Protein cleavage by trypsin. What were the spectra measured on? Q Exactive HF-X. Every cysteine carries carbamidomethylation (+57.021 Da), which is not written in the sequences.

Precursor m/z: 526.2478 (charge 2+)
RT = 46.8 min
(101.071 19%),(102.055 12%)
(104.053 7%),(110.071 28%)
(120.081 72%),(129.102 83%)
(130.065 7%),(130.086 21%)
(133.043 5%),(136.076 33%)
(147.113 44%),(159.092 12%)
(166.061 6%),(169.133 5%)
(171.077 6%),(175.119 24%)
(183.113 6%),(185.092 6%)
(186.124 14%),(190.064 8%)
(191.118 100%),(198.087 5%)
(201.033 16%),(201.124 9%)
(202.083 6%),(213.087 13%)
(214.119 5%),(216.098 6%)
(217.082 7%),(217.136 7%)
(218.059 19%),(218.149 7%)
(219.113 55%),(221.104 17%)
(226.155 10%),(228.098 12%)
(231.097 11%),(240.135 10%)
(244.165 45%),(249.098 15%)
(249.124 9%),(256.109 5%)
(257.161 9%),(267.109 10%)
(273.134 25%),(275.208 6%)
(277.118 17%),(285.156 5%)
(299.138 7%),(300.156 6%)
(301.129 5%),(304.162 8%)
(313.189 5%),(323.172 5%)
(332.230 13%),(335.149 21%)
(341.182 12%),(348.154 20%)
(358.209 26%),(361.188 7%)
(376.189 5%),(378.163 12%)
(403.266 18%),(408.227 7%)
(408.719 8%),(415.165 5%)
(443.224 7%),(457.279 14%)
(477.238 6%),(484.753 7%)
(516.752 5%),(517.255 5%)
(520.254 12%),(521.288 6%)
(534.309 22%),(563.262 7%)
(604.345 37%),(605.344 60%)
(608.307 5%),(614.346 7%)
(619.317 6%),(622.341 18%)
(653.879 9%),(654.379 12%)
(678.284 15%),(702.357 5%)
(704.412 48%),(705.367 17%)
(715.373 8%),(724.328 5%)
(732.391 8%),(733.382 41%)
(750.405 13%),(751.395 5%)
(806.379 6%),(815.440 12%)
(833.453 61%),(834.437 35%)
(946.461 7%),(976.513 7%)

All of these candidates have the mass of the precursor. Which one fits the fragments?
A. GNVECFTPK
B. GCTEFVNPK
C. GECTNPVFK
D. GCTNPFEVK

GCTEFVNPK (B). b and y ions matched to peaks: 2 for A, 8 for B, 2 for C and 4 for D.

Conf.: almost certain
Identified fragments: 102.055 immonium E | 120.081 immonium F | 129.102 y_1-18 | 130.086 y_1-17 | 133.043 immonium C(cam) | 147.113 y_1 | 190.064 a_2 | 218.059 b_2 | 226.155 y_2-18 | 244.165 y_2 | 341.182 y_3-17 | 358.209 y_3 | 361.188 internal FVN | 376.189 internal EFV | 378.163 internal TEF | 408.719 y_7-18(2+) | 457.279 y_4 | 477.238 internal TEFV | 604.345 y_5 | 715.373 y_6-18 | 733.382 y_6 | 834.437 y_7